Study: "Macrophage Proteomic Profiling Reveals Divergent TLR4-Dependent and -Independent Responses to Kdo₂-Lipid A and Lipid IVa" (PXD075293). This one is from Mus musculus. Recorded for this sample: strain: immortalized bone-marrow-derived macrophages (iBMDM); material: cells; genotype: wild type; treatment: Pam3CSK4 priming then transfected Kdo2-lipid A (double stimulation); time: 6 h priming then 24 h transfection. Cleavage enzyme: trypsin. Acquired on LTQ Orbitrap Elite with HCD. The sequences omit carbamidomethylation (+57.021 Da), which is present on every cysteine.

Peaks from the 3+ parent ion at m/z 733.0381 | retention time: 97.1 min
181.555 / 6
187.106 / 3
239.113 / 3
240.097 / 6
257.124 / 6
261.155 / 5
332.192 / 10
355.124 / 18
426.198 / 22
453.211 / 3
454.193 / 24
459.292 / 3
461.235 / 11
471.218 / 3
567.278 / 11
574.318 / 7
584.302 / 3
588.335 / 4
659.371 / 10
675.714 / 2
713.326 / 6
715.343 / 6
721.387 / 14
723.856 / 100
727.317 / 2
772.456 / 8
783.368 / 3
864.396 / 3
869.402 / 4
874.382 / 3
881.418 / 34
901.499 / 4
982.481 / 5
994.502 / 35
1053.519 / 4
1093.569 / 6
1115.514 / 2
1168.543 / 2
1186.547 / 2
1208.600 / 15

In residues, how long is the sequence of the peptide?
Length: 19 residues.

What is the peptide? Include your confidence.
{"EDIRPEEIADQELAEAIQK": "99%"}

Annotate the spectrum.
b(7)-H2O^2 426.198
y(4) 459.292
y(5) 588.335
y(6) 659.371
b(12)^2 713.326
y(7) 772.456
b(7) 869.402
y(8) 901.499
b(8) 982.481
b(9) 1053.519
b(10) 1168.543
Likely co-fragmented peptide: QQDVLCFLEANK/2 at m/z 732.86, with b(2) 257.124, y(2) 261.155, y(3) 332.192, y(4) 461.235, b(4) 471.218, y(5) 574.318, b(5) 584.302, y(6) 721.387, y(7) 881.418, y(8) 994.502, y(9) 1093.569, y(10) 1208.600